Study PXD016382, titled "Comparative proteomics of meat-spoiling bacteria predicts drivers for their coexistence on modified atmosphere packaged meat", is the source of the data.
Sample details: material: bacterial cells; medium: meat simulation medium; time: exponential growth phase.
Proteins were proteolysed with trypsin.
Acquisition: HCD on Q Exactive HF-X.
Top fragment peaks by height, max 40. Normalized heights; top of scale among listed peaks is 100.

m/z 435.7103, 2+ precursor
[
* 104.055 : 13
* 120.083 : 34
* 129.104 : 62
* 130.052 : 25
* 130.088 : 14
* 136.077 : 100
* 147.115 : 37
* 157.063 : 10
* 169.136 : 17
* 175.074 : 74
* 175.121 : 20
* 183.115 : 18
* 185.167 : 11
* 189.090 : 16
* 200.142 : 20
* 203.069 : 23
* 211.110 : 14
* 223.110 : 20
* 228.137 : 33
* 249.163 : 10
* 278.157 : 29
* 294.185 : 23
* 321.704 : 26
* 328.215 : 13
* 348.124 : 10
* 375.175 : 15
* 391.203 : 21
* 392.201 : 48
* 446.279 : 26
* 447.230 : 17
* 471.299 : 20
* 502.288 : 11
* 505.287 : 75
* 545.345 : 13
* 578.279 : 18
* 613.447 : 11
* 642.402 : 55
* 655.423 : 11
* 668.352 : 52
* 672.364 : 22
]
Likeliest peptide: DSYLNMK - 99%
Chemical formula: C37H59N9O13S
Monoisotopic mass: 869.3953 Da
Share of listed intensity explained: 58%
Bonds covered: 5 of 6
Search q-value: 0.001
Residues the ladder does not order: D1-S2
Identified fragments: 147.12 [y1]; 278.16 [y2]; 392.20 [y3]; 505.29 [y4]; 668.35 [y5]; 203.07 [b2]; 129.10 [y1-H2O]; 130.09 [y1-NH3]; 375.18 [y3-NH3]; 348.12 [b3-H2O]; 175.07 [a2]; 200.14 [LN-CO internal]; 228.14 [LN internal]; 391.20 [YLN internal]; 104.06 [imm(M)]; 136.08 [imm(Y)]